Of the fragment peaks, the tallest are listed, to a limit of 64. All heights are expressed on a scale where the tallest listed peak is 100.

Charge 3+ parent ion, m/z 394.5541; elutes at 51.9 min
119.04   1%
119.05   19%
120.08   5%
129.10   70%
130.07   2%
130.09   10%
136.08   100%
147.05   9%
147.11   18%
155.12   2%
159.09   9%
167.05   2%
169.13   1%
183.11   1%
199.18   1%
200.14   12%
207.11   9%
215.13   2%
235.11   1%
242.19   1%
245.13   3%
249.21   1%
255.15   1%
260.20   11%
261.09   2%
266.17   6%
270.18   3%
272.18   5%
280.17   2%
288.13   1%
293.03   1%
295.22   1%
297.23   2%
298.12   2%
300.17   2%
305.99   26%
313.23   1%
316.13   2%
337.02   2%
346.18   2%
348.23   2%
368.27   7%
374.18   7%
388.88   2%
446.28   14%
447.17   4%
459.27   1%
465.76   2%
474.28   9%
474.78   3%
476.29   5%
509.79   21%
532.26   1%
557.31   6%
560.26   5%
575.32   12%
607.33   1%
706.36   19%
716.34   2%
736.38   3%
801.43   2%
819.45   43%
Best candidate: YAKLMEWLK, near certain
PTMs: none | Calculated monoisotopic mass: 1180.6315 Da | Cleavages seen: 8 of 8 | Protein match: Exocyst complex component 1 (EXOC1, Q9NV70) | Species: Homo sapiens | Measured neutral mass: 1180.640 Da | Residues whose order the peaks leave open: none
Fragment ions:
mz,ion
136.08,immonium Y
129.10,y1-H2O
819.45,y6
509.79,y8 2+
706.36,y5
147.11,y1
446.28,y3
575.32,y4
200.14,internal AK
260.20,y2
130.09,y1-NH3
159.09,immonium W
474.28,y7 2+
207.11,a2
374.18,internal LME
557.31,y4-H2O
560.26,internal LMEW
476.29,b4
272.18,internal WL-CO
447.17,internal MEW
245.13,internal LM
736.38,b6
801.43,y6-H2O
465.76,y7-NH3 2+
215.13,y3-NH3 2+
261.09,internal ME
300.17,internal WL
346.18,b3-NH3
298.12,internal EW-H2O
316.13,internal EW
388.88,precursor-NH3 3+
288.13,internal EW-CO
313.23,internal AKL
459.27,b4-NH3
242.19,y2-H2O
235.11,b2
607.33,b5

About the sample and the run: The sample was obtained from Homo sapiens. Digestion was done with trypsin. Peptides were fragmented with HCD.